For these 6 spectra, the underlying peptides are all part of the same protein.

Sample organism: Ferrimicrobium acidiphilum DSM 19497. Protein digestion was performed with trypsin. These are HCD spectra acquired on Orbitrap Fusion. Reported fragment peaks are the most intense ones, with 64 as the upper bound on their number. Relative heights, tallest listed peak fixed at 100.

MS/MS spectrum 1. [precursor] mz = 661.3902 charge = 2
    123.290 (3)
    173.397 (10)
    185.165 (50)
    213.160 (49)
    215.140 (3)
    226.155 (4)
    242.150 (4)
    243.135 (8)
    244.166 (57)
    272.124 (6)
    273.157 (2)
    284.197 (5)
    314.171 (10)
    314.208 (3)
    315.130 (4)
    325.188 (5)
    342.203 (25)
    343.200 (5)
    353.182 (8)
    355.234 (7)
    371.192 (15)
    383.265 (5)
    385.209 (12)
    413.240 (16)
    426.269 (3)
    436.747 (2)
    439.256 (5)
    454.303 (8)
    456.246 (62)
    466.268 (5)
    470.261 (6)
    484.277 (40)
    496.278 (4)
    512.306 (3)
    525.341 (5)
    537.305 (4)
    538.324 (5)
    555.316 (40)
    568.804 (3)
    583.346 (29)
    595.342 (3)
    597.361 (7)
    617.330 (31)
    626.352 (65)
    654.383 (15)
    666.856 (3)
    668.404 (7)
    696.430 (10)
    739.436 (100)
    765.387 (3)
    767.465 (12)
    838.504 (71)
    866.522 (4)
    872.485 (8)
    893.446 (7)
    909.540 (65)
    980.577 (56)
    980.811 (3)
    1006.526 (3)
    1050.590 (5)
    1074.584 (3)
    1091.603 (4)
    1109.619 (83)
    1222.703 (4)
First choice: VLEAAVIAVPDPK
Confidence: high, 99%
Peak identities: {"739.436": "y7", "1109.619": "y11", "838.504": "y8", "626.352": "y6", "909.540": "y9", "456.246": "y4", "244.166": "y2", "980.577": "y10", "185.165": "a2", "213.160": "b2", "484.277": "b5", "555.316": "y5", "583.346": "b6", "342.203": "b3", "413.240": "b4", "371.192": "int(EAAV)", "385.209": "int(LEAA)", "767.465": "b8", "696.430": "b7", "314.171": "int(LEA)", "243.135": "int(LE)", "355.234": "int(AAVI)", "272.124": "int(EAA)", "284.197": "int(AVI)", "466.268": "b5-H2O", "383.265": "int(VIAV)", "1222.703": "y12", "1091.603": "y11-H2O", "537.305": "y5-H2O", "226.155": "y2-H2O", "242.150": "int(AAV)", "215.140": "int(LE-CO)", "314.208": "a3"}

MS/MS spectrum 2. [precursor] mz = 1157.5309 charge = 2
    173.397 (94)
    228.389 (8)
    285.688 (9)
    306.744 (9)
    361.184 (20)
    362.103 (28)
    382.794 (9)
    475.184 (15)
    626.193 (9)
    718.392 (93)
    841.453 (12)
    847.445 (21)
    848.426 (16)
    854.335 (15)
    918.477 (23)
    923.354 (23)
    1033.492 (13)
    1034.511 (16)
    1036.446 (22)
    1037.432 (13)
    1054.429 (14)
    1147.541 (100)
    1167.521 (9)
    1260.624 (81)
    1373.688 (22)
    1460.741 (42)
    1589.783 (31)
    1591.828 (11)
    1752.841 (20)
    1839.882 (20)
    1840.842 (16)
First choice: DDMLSYESLINDAEPFLGER
Confidence: high, 99%
Peak identities: {"1147.541": "y10", "718.392": "y6", "1260.624": "y11", "1460.741": "y13", "1589.783": "y14", "362.103": "b3", "923.354": "b8-H2O", "918.477": "y8", "1373.688": "y12", "1036.446": "b9-H2O", "847.445": "y7", "361.184": "y3", "1839.882": "y16", "1752.841": "y15", "854.335": "b7", "475.184": "b4", "1054.429": "b9", "1033.492": "y9", "1167.521": "b10"}

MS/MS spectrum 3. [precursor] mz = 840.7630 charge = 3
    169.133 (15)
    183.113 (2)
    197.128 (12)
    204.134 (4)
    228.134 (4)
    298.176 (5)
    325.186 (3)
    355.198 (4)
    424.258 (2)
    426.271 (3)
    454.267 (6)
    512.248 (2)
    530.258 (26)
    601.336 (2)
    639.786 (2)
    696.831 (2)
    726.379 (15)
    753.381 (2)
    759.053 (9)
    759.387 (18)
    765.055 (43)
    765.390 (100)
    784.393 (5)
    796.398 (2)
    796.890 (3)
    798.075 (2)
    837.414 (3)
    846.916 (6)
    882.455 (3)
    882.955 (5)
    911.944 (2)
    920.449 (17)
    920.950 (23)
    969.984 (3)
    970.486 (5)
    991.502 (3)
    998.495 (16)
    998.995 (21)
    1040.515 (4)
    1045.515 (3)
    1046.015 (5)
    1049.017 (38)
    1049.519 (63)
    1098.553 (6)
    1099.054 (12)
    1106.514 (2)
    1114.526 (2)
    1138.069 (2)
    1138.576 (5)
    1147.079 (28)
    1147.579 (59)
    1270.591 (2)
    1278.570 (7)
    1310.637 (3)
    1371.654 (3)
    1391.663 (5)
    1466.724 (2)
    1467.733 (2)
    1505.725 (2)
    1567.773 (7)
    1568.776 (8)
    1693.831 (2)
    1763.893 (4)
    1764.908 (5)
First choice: AGVPVTGVFTSLLGDDHQPVPNDGK
Confidence: high, 99%
Peak identities: {"765.390": "y22 3+ isotope", "1049.519": "y20 2+ isotope", "1147.579": "y22 2+ isotope", "765.055": "y22 3+", "1049.017": "y20 2+", "1147.079": "y22 2+", "530.258": "y5", "920.950": "y17 2+ isotope", "998.995": "y19 2+ isotope", "920.449": "y17 2+", "998.495": "y19 2+", "726.379": "y7", "1099.054": "y21 2+ isotope", "1278.570": "y12", "1098.553": "y21 2+", "454.267": "int(PVTGV)", "846.916": "y16 2+", "298.176": "int(PVT)", "970.486": "y18 2+ isotope", "1391.663": "y13", "1138.576": "y22-NH3 2+", "1040.515": "y20-NH3 2+", "204.134": "y2", "228.134": "b3", "355.198": "int(PVTG)", "969.984": "y18 2+", "991.502": "y9", "325.186": "b4", "837.414": "y8-NH3", "911.944": "y17-NH3 2+", "796.398": "y15 2+", "798.075": "y23 3+", "601.336": "int(PVTGVF)", "1106.514": "y10", "1138.069": "y22-H2O 2+", "639.786": "y12 2+", "424.258": "b5", "512.248": "y5-H2O"}

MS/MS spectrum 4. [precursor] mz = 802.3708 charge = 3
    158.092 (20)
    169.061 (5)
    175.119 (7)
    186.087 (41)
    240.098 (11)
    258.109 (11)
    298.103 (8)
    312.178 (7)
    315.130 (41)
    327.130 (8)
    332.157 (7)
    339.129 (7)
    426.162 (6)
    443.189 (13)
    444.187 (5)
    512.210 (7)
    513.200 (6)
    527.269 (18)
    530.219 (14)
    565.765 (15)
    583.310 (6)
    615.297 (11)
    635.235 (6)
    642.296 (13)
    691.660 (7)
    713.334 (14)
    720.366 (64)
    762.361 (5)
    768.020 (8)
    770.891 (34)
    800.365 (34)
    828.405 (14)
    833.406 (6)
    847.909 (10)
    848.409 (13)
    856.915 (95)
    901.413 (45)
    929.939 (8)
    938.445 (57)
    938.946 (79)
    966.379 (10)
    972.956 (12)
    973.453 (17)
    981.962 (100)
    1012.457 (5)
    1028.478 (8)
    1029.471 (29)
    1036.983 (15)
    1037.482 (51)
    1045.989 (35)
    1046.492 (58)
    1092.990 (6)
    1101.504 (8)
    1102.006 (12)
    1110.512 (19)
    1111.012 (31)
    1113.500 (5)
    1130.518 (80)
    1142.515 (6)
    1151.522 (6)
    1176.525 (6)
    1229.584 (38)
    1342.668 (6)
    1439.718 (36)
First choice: NAEQSYGDTPIVTQTSADSQHR
Confidence: high, 99%
Peak identities: {"981.962": "y18 2+", "856.915": "y16 2+", "1130.518": "y10", "938.946": "y17 2+ isotope", "720.366": "y13 2+", "1046.492": "y19 2+ isotope", "938.445": "y17 2+", "1037.482": "y19-NH3 2+", "901.413": "y8", "186.087": "b2", "315.130": "b3", "1229.584": "y11", "1439.718": "y13", "1045.989": "y19 2+", "800.365": "y7", "770.891": "y14 2+", "1111.012": "y20 2+ isotope", "1029.471": "y9", "158.092": "a2", "1110.512": "y20 2+", "527.269": "y4", "973.453": "y18-NH3 2+", "1036.983": "y19-H2O 2+", "565.765": "y10 2+", "713.334": "y6", "530.219": "b5", "828.405": "y15 2+", "848.409": "y16-NH3 2+", "642.296": "y5", "443.189": "b4", "972.956": "y18-H2O 2+", "1102.006": "y20-NH3 2+", "615.297": "y11 2+", "258.109": "int(EQ)", "240.098": "int(EQ-H2O)", "847.909": "y16-H2O 2+", "966.379": "b9", "1101.504": "y20-H2O 2+", "298.103": "b3-NH3", "929.939": "y17-NH3 2+", "312.178": "y2", "175.119": "y1", "512.210": "b5-H2O", "1176.525": "b11", "1342.668": "y12", "426.162": "b4-NH3", "169.061": "b2-NH3", "1113.500": "y10-NH3"}

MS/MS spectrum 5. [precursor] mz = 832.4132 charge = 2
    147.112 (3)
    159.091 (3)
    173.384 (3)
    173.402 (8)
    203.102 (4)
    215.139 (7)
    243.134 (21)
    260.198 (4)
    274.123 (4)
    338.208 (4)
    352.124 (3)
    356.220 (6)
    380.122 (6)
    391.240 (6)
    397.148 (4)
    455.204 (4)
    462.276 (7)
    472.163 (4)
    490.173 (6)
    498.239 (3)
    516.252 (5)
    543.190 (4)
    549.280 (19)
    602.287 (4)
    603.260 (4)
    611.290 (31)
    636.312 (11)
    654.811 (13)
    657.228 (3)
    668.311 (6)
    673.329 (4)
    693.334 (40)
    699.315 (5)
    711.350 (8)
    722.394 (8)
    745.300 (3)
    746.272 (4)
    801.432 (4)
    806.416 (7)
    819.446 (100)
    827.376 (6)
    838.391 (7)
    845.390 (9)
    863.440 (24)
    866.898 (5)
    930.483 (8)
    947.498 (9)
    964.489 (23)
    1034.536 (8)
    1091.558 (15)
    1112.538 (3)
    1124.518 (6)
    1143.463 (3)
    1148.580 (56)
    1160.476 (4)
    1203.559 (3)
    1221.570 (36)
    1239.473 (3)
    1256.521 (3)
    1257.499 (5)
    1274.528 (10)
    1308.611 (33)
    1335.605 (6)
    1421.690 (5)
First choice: ELLC(+57.02)GGSQPPYAMIK
Confidence: high, 99%
Peak identities: {"819.446": "y7", "1148.580": "y11", "1308.611": "y12", "243.134": "b2", "1091.558": "y10", "654.811": "y12 2+", "947.498": "y8", "845.390": "b8", "711.350": "y13 2+", "930.483": "y8-NH3", "1034.536": "y9", "722.394": "y6", "215.139": "a2", "462.276": "y4", "391.240": "y3", "827.376": "b8-H2O", "356.220": "b3", "1421.690": "y13", "699.315": "b7-H2O", "516.252": "b4", "338.208": "b3-H2O", "274.123": "int(LC(+57.02))", "260.198": "y2", "147.112": "y1", "498.239": "b4-H2O"}
Likely also present: GNNGAYDAGPGWNPC(+57.02)TGLGSPYGGR [z=3] - y5 549.280, y6 636.312, y7 693.334, y8 806.416, y9 863.440, y10 964.489, y11 1124.518, b12 1160.476, y12 1221.570, b13 1274.528

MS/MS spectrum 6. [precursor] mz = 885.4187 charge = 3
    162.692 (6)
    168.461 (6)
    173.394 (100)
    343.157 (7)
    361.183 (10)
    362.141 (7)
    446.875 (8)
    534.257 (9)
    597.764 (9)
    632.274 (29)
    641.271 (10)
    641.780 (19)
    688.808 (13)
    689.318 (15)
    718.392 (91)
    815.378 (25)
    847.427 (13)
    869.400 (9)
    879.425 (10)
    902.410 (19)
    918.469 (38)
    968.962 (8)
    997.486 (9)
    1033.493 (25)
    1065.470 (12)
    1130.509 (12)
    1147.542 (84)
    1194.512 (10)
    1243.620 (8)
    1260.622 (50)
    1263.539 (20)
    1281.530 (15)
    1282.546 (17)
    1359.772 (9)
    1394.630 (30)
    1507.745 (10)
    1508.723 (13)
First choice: SPRDDMLSYESLINDAEPFLGER
Confidence: high, 99%
Peak identities: {"718.392": "y6", "1147.542": "y10", "1260.622": "y11", "918.469": "y8", "1394.630": "b12", "632.274": "b11-H2O 2+", "815.378": "b7", "1033.493": "y9", "1263.539": "b11-H2O", "902.410": "b8", "1281.530": "b11", "847.427": "y7", "688.808": "b12-H2O 2+", "1065.470": "b9", "1130.509": "y10-NH3", "361.183": "y3", "1194.512": "b10", "641.271": "b11 2+", "879.425": "prec-H2O 3+", "597.764": "b10 2+"}

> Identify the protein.
Long-chain-fatty-acid--CoA ligase (FEAC_00250, A0A0D8FY06).

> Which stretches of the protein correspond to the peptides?
NAEQSYGDTPIVTQTSADSQHR (14-35), SPRDDMLSYESLINDAEPFLGER (140-162), DDMLSYESLINDAEPFLGER (143-162), ELLCGGSQPPYAMIK (288-302), AGVPVTGVFTSLLGDDHQPVPNDGK (349-373), VLEAAVIAVPDPK (450-462).

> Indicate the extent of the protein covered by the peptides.
19% coverage, from 98 of 527 residues.